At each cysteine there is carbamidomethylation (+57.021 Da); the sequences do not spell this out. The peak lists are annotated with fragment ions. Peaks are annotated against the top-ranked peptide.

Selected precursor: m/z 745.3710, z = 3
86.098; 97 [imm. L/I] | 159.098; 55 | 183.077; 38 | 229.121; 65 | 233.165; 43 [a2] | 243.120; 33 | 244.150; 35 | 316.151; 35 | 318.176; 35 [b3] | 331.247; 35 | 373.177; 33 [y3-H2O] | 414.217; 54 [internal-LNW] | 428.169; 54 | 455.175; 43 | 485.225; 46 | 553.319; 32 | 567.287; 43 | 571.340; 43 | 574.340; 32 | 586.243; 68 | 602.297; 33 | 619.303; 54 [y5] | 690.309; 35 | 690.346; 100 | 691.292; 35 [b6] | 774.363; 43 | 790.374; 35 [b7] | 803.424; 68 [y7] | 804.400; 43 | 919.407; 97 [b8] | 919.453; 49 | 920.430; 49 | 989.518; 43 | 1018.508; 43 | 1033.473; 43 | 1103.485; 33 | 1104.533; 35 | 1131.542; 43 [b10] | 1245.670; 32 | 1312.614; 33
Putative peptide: LFGEDEVEVLNWLAEVEDK
Confidence: 90%
Bond coverage: 7 of 18
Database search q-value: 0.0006
Precursor neutral mass: 2233.091 Da
Residues the ladder does not order: L1-G3, E4-E6, V9-L10, N11-W12, L13-A14, E15-K19

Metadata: Organism of origin: Homo sapiens. Proteolysis: trypsin. Recorded on TripleTOF 5600.